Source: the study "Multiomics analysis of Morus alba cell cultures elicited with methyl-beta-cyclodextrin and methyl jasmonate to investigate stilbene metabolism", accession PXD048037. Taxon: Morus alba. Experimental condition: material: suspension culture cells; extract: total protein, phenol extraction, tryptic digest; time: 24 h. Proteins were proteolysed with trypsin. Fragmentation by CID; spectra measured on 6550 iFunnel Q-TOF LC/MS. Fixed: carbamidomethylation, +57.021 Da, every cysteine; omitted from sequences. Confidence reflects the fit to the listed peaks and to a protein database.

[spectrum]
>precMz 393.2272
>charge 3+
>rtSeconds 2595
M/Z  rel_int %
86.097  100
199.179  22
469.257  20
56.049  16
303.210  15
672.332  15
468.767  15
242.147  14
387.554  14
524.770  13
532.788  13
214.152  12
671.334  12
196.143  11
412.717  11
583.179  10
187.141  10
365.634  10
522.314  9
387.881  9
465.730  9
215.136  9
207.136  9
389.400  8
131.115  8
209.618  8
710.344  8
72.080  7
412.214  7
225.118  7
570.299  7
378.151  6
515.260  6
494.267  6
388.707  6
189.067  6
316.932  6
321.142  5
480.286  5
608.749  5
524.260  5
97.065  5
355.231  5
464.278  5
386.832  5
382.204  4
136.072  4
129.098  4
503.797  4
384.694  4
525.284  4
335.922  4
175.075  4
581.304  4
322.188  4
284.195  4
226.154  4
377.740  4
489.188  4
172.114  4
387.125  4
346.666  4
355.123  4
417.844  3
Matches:
1. LQLLEYDKR: high, 99%
Elemental formula: C53H88N14O16
Theoretical neutral mass: 1176.6503 Da
Precursor error: +8.1 ppm
Explained intensity: 37%
Fragment annotation: [(86.097, "imm. L/I"), (214.152, "a(2)"), (225.118, "b(2)-NH3"), (242.147, "b(2)"), (303.210, "y(2)"), (346.666, "y(5)-H2O++"), (355.231, "b(3)"), (387.554, "precursor-NH3+++"), (412.214, "y(6)++"), (468.767, "y(7)++"), (532.788, "y(8)++"), (581.304, "y(4)"), (710.344, "y(5)")]